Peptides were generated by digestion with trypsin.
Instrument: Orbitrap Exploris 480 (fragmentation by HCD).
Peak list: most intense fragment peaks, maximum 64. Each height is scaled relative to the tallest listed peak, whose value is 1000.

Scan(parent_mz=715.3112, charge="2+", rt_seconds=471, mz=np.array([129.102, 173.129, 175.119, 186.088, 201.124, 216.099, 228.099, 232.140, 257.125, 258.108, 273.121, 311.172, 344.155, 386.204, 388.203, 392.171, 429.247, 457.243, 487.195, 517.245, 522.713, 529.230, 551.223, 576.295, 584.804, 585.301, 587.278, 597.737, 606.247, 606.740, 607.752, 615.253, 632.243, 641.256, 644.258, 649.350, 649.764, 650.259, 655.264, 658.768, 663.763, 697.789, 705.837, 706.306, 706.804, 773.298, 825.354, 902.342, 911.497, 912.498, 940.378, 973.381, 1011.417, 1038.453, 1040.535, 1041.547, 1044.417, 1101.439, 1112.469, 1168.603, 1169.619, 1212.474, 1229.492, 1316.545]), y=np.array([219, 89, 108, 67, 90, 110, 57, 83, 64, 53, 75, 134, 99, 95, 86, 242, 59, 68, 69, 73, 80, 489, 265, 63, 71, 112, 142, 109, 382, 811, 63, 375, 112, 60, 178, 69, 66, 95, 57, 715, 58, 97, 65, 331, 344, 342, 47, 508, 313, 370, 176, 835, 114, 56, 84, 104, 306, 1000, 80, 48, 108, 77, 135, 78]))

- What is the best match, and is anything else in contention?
  LSQGAAEEDHGC(cam)R (99%)

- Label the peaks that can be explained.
  173.129 a2; 175.119 y1; 186.088 internal-QG; 201.124 b2; 216.099 internal-SQ; 257.125 internal-QGA; 273.121 internal-SQG; 311.172 b3-H2O; 344.155 internal-SQGA; 386.204 b4; 392.171 y3; 429.247 a5; 457.243 b5; 487.195 y8^2; 522.713 y9^2; 529.230 y4; 551.223 y10^2; 606.247 y11-H2O^2; 606.740 y11-NH3^2; 615.253 y11^2; 644.258 y5; 649.764 y12-H2O^2; 650.259 y12-NH3^2; 658.768 y12^2; 706.306 p-H2O^2; 706.804 p-NH3^2; 773.298 y6; 902.342 y7; 973.381 y8; 1038.453 b10; 1044.417 y9; 1101.439 y10; 1212.474 y11-NH3; 1229.492 y11
Probable second peptide in the scan: MKQEPVKPEEGR (2+, m/z 714.37): 232.140 y2; 388.203 b3; 517.245 b4; 587.278 y5; 911.497 y8; 1040.535 y9; 1168.603 y10